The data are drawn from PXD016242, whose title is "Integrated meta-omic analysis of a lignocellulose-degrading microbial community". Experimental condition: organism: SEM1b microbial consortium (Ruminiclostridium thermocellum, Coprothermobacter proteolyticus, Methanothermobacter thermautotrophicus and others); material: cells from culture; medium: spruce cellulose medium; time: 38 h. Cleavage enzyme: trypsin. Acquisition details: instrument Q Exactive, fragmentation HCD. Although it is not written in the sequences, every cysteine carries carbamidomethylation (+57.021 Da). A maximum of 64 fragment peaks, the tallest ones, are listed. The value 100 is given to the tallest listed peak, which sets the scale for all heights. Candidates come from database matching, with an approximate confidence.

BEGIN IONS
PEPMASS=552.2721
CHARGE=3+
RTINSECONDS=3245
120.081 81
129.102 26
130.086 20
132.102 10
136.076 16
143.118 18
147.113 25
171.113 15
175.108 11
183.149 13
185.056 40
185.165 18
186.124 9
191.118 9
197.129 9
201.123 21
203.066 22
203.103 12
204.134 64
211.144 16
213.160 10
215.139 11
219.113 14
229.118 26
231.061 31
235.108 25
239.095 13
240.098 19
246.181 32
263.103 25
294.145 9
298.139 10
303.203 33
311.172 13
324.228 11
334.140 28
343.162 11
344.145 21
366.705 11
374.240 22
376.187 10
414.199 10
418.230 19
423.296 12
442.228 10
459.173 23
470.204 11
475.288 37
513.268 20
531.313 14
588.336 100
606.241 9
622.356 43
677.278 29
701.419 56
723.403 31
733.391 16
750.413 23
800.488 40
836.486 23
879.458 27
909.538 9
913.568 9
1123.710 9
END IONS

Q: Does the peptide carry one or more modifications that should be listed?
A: None.

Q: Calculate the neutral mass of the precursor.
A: 1653.794 Da; that is (m/z − 1.00728) times 3.

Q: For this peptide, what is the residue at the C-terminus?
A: Lysine, i.e. K.

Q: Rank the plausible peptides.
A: DDLDFAVEQFTAVGK (secure, 99%)

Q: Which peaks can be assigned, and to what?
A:
- imm. F, 120.081
- y1-H2O, 129.102
- y1-NH3, 130.086
- y1, 147.113
- y2-H2O, 186.124
- a2, 203.066
- y2, 204.134
- b2, 231.061
- y3, 303.203
- internal-DFA, 334.140
- b3, 344.145
- y7-H2O²⁺, 366.705
- y4, 374.240
- internal-LDF, 376.187
- b4, 459.173
- y5, 475.288
- b5, 606.241
- y6, 622.356
- b6, 677.278
- y7-NH3, 733.391
- y7, 750.413
- y8, 879.458